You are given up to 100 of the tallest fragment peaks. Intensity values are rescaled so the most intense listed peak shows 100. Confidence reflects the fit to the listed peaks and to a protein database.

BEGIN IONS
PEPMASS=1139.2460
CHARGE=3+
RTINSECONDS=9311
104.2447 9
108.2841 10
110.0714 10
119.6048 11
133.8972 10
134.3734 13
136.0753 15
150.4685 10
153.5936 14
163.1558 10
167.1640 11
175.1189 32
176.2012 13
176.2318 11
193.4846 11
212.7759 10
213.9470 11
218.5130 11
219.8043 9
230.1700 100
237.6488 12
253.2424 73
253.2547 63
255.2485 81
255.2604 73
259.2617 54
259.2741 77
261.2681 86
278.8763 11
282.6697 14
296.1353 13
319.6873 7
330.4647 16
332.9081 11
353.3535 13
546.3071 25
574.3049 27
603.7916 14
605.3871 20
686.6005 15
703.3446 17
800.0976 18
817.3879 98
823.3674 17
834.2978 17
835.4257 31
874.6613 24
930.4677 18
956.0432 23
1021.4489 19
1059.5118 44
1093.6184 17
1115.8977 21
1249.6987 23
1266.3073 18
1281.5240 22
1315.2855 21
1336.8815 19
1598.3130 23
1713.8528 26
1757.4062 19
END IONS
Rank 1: [TMT6plex]-ENTENIEISTDNLSDYVGK[TMT6plex]PLFTSDR 90%
Mods: a TMT 6/10/11-plex tag on the N-terminus and a TMT 6/10/11-plex tag on K19
Formula: C142[13C]8H237N35[15N]2O53
Precursor error: -1.0 ppm
Taxon: Mytilus galloprovincialis
Measured neutral mass: 3414.716 Da
Explained peaks: 136.08 Y immonium | 175.12 y1 | 230.17 intact tag | 546.31 a3 | 574.30 b3 | 703.34 b4 | 817.39 b5 | 835.43 y7 | 930.47 b6 | 1059.51 b7 | 1249.70 y9

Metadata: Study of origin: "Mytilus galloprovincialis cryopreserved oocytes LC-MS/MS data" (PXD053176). In terms of species, the sample is from Mytilus galloprovincialis. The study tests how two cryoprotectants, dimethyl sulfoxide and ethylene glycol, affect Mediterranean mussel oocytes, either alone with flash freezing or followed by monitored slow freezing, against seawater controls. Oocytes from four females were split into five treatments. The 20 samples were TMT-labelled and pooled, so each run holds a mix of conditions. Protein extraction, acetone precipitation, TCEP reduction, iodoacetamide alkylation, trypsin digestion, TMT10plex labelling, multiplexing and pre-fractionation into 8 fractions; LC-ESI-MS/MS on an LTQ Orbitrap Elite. The sample: material: oocytes; multiplexed conditions: seawater control, DMSO 1.5 M, ethylene glycol 1.5 M, each cryoprotectant with flash freezing or monitored slow freezing; fraction: 4. enzyme=trypsin. The mass spectrometer used for acquisition was LTQ Orbitrap Elite.